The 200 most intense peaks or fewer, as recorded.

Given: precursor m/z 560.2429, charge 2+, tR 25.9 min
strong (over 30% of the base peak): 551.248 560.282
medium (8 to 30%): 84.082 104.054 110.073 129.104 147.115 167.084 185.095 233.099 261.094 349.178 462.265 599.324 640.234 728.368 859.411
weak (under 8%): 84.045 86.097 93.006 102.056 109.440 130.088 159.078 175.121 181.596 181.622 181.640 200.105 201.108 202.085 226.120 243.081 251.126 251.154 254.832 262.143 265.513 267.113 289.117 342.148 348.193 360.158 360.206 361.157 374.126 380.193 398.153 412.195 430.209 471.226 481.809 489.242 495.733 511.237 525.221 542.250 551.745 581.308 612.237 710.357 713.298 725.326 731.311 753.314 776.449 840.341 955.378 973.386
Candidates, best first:
1) EMMEHLSDK (almost certain)
PTMs: none
Elemental formula: C45H74N12O17S2
Error: -2.1 ppm
Source protein: DEAD-box ATP-dependent RNA helicase 35 (RH35, Q9LU46)
Position in protein: 80-88
Measured neutral mass: 1118.471 Da
Peaks accounted for:
ion	m/z
prec-H2O 2+	551.25
y7	859.41
a2	233.10
y5	599.32
imm(M)	104.05
y3	349.18
y4	462.27
b2	261.09
y1	147.12
y6	728.37
y1-H2O	129.10
b5-H2O	640.23
imm(K-NH3)	84.08
imm(H)	110.07
y8 2+	495.73
y1-NH3	130.09
y7 2+	430.21
b3-H2O	374.13
a1	102.06
b8-H2O	955.38
int. HL	251.15
y2	262.14
b6-H2O	753.31
imm(E-H2O)	84.05
y6-H2O	710.36
b8	973.39
b2-H2O	243.08
imm(L/I)	86.10
int. MEH	398.15
y5-H2O	581.31
int. EH	267.11
b7-H2O	840.34
prec-H2O 2+ M+1	551.75

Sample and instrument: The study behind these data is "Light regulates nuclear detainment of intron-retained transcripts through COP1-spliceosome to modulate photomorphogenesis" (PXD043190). Sample from Arabidopsis thaliana. Conditions of this sample: genotype: DCS2 overexpression (YFP tag); treatment: immunoprecipitation bait DCS2 (YFP tag). Proteins were digested with trypsin. Measured on Orbitrap Fusion (HCD).